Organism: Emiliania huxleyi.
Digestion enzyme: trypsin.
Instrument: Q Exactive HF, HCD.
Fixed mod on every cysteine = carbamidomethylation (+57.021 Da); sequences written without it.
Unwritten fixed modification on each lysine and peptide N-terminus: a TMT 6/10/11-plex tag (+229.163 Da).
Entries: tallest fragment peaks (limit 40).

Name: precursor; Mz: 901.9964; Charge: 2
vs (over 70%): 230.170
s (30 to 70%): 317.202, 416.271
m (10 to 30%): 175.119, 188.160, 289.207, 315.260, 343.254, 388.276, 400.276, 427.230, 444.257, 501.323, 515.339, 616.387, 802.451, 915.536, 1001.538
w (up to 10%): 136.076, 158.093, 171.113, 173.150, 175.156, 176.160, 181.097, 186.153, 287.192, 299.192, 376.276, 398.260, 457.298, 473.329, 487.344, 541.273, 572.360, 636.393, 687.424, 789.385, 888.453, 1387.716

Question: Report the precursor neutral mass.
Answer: 1801.978 Da, from (m/z − 1.00728) × 2.

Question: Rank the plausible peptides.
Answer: SVVTADIVGSSNPTAR
Assignment confidence: 99%
Next best: nothing close

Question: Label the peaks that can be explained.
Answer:
* 175.119 = y1
* 444.257 = y4
* 789.385 = y8
* 888.453 = y9
* 1001.538 = y10
* 1387.716 = y14
* 317.202 = b1
* 416.271 = b2
* 515.339 = b3
* 616.387 = b4
* 687.424 = b5
* 802.451 = b6
* 915.536 = b7
* 158.093 = y1-NH3
* 427.230 = y4-NH3
* 541.273 = y5-NH3
* 398.260 = b2-H2O
* 289.207 = a1
* 388.276 = a2
* 487.344 = a3
* 230.170 = tag ion

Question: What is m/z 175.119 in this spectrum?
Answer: m/z: 175.119 | Ion: y1 | Description: the last residue (R), charge 1+

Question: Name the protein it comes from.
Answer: 60S ribosomal protein L27 (EHUX00137_LOCUS25029, A0A6V2SNI2), residues 187 to 202 (other genes whose proteins hold it: 2).